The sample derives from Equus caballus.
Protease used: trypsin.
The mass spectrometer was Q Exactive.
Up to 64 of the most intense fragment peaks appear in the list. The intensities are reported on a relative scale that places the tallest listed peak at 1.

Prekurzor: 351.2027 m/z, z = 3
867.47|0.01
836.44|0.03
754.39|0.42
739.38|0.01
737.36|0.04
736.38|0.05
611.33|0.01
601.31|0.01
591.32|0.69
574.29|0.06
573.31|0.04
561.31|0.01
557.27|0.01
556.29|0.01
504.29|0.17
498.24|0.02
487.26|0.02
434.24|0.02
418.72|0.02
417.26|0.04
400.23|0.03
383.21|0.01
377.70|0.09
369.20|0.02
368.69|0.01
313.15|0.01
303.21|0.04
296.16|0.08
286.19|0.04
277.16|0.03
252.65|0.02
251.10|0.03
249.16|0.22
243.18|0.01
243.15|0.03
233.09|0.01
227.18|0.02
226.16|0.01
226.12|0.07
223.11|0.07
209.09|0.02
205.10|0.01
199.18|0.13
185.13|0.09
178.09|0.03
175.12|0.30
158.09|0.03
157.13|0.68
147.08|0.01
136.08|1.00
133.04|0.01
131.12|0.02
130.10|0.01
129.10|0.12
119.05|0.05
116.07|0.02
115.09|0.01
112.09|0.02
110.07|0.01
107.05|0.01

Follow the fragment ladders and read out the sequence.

The neutral mass is 1050.586 Da for the 3+ precursor at m/z 351.2027.

y ladder (C-terminus first), start = water + proton (19.018):
y1 175.12: +156.10 = R
y2 303.21: +128.09 = K
y3 417.26: +114.05 = N
y4 504.29: +87.03 = S
y5 591.32: +87.03 = S
y6 754.39: +163.07 = Y
y7 867.47: +113.08 = L/I
MH+ minus the last y ion: 184.12 = possibly A + L/I

Reading, N- to C-terminus: [gap 184.12]LYSSNKR (unresolved stretches are given as masses). Leu and Ile weigh the same, so both are written L.

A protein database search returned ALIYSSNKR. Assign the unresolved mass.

184.12 Da is AL, whose residues add up to 184.121.
Peptide mass: 1050.582 Da (calculated).

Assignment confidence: 99%
Labelled peaks: 136.08 (imm. Y) | 591.32 (y5+) | 157.13 (a2+) | 754.39 (y6+) | 175.12 (y1+) | 249.16 (IY-CO internal) | 504.29 (y4+) | 199.18 (LI-CO internal) | 377.70 (y6++) | 185.13 (b2+) | 296.16 (y5++) | 223.11 (YS-CO internal) | 574.29 (y5-NH3+) | 736.38 (y6-H2O+) | 737.36 (y6-NH3+) | 303.21 (y2+) | 573.31 (y5-H2O+) | 417.26 (y3+) | 286.19 (y2-NH3+) | 277.16 (IY internal) | 400.23 (y3-NH3+) | 251.10 (YS internal) | 158.09 (y1-NH3+) | 243.15 (NK internal) | 487.26 (y4-NH3+) | 252.65 (y4++) | 227.18 (LI internal) | 434.24 (y7++) | 112.09 (imm. R-NH3) | 867.47 (y7+) | 368.69 (y6-H2O++) | 233.09 (YS-H2O internal)